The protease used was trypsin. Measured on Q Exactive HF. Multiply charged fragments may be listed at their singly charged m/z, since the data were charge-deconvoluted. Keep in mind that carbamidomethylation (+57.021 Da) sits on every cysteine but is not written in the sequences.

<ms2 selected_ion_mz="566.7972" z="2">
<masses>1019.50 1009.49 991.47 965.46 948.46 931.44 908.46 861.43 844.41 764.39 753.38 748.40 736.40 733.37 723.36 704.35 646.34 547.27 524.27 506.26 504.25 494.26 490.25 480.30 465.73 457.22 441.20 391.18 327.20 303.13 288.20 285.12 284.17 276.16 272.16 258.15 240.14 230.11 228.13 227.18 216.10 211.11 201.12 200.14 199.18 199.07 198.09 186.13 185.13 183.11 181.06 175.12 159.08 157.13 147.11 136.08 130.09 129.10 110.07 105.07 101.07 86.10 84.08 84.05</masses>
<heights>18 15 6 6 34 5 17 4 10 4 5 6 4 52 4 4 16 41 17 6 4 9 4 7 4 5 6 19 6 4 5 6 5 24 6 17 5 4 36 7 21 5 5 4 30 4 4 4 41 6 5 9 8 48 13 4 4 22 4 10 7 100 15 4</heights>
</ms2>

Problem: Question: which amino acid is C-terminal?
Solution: It is lysine (K).

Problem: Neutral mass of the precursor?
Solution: A neutral mass of 1131.580 Da follows from (m/z − 1.00728) × 2.

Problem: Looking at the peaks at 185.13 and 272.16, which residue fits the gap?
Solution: gap=87.03; residue=serine (S); residue mass=87.03

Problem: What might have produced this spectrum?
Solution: LASQSVGVDEK
Estimated confidence: 99%

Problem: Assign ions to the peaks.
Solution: {"y1": 147.11, "y2": 276.16, "y3": 391.18, "y4": 490.25, "y5": 547.27, "y6": 646.34, "y7": 733.37, "y8": 861.43, "y9": 948.46, "y10": 1019.50, "b2": 185.13, "b3": 272.16, "y1-H2O": 129.10, "y1-NH3": 130.09, "y2-H2O": 258.15, "y8-NH3": 844.41, "y9-NH3": 931.44, "y9-H2O²⁺": 465.73, "a2": 157.13, "int(AS)": 159.08, "int(SQ-H2O)": 198.09, "int(SQ)": 216.10, "int(SQS-H2O)": 285.12, "int(SQS)": 303.13, "imm E-H2O": 84.05, "imm K-NH3": 84.08, "imm L/I": 86.10, "imm Q": 101.07}

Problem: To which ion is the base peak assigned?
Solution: That peak, m/z 86.10, is imm L/I: the immonium ion of leucine or isoleucine.

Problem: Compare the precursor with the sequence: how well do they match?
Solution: We calculate m/z 566.7959, so the error is +2.4 ppm.